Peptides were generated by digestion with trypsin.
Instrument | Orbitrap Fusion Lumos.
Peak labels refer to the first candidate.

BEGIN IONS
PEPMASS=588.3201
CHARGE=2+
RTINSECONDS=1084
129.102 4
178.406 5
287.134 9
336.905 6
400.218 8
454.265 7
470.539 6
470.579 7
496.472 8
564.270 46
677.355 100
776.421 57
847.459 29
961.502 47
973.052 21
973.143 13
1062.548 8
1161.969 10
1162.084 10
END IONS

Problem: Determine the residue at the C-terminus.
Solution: R, that is, arginine.

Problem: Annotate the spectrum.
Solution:
m/z 287.134: int. TNA
m/z 400.218: b4
m/z 564.270: y5
m/z 677.355: y6
m/z 776.421: y7
m/z 847.459: y8
m/z 961.502: y9
m/z 1062.548: y10

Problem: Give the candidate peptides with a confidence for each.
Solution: LTNAVISQSSR 0.95

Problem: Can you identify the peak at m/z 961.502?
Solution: The m/z 961.502 peak is y9, meaning the last 9 residues (NAVISQSSR), charge 1+.

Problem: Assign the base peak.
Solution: At m/z 677.355: y6, corresponding to the last 6 residues (ISQSSR), charge 1+.

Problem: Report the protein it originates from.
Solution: Uncharacterized protein (SS50377_21284, A0A9P8M105), residues 294 to 304; number of other genes with the same peptide: 20.